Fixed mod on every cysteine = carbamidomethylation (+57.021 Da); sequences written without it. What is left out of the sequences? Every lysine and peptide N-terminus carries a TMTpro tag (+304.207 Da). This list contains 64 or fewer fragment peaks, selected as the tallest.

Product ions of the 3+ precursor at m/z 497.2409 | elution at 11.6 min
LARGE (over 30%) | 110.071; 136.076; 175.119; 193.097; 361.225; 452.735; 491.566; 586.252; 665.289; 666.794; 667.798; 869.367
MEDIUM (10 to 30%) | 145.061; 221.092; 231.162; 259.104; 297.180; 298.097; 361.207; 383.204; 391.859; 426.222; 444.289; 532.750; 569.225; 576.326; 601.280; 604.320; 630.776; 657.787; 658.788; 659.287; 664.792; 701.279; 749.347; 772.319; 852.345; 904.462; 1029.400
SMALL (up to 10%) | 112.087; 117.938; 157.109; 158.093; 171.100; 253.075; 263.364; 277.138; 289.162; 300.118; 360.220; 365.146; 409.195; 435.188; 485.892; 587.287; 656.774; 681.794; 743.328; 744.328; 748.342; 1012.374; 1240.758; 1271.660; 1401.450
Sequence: RCPADCHNR 99%
Explained intensity: 49%; Bonds covered: 8 of 8; Precursor neutral mass: 1488.701 Da; Stretches of unproven order: none
Assignments:
- y1, 175.12
- y2, 289.16
- y3, 426.22
- y4, 586.25
- y5, 701.28
- y6, 772.32
- y7, 869.37
- y7^2, 435.19
- y8, 1029.40
- b1^2, 231.16
- b5, 904.46
- b5^2, 452.74
- b6^2, 532.75
- b7^2, 601.28
- y1-18, 157.11
- y1-17, 158.09
- y3-17, 409.20
- y4-17, 569.23
- y7-17, 852.35
- y8-17, 1012.37
- b2-17, 604.32
- p-17^3, 491.57
- CH internal, 298.10
- Imm-H, 110.07
- Imm-R-17, 112.09

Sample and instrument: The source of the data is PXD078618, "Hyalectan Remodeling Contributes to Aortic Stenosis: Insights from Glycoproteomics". The sample was taken from Homo sapiens. Experimental condition: material: aortic valve leaflet; extract: guanidine HCl extract, glycopeptide enriched (HILIC-Z); multiplexed groups: control valve, noncalcified and calcified regions of diseased valve, pooled reference. Proteins were subjected to digestion with trypsin. Mass spectrometer Orbitrap Ascend, fragmentation HCD.